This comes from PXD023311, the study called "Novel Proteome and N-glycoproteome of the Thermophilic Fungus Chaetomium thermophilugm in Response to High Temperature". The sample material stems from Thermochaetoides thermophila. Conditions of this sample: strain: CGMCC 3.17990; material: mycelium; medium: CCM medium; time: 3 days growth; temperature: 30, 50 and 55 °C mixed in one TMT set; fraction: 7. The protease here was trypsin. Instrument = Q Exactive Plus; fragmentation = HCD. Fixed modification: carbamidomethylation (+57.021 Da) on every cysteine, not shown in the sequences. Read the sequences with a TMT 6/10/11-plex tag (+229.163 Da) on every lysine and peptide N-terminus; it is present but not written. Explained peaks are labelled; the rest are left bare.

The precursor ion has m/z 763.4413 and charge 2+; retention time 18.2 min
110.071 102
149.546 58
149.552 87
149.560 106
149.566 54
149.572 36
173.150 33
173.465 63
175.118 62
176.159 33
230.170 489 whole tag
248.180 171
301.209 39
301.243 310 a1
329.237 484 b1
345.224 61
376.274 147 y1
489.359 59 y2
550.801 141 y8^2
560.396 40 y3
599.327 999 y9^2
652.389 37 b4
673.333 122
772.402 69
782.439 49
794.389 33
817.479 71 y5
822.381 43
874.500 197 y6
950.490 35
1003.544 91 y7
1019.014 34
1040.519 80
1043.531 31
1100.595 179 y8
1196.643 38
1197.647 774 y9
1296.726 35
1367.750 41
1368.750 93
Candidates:
* VPPEGPCALK - high, 99%
Modifications: only the fixed ones | Formula: C63[13C]8H118N14[15N]2O18S | Calculated monoisotopic mass: 1524.8740 Da